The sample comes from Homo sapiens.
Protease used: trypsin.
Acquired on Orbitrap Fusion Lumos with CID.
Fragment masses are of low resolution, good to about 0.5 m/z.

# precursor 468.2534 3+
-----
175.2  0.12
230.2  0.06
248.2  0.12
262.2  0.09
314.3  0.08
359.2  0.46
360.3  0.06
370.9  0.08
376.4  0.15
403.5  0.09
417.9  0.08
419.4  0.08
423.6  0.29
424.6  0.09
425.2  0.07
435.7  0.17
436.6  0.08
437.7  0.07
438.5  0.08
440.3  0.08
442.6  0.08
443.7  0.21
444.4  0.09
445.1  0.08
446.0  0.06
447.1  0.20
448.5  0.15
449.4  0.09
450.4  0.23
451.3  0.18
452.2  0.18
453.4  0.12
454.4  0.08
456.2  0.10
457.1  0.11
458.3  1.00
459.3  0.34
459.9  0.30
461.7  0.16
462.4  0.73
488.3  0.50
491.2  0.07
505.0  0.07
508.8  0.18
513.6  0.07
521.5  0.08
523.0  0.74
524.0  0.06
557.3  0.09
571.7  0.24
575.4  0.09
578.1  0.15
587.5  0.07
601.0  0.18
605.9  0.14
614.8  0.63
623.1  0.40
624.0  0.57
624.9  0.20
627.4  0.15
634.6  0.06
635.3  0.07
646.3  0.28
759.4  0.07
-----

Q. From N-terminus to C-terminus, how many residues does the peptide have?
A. Peptide length = 10 residues.

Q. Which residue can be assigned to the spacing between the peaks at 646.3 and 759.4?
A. Here the gap is 113.1, a match for leucine or isoleucine (L/I) with its residue mass of 113.1.

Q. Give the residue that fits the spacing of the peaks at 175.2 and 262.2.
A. Difference 87.0, in line with serine (S) (residue mass 87.0).

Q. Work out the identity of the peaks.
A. {"175.2": "y1 +R", "262.2": "y2 +S", "575.4": "b3 +(tmt)-EES", "646.3": "b4 +A", "759.4": "b5 +L", "614.8": "b9²⁺", "627.4": "y5-NH3", "557.3": "b3-H2O", "605.9": "b9-H2O²⁺", "359.2": "y3 or b1", "458.3": "y8²⁺ or b6²⁺", "488.3": "y4 or b2", "523.0": "y9²⁺ or b7²⁺", "462.4": "precursor-H2O³⁺"}

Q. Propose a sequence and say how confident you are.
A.
- (tmt)-EESALREPSR 0.99

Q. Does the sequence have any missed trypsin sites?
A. The number of missed sites is 1: after R6.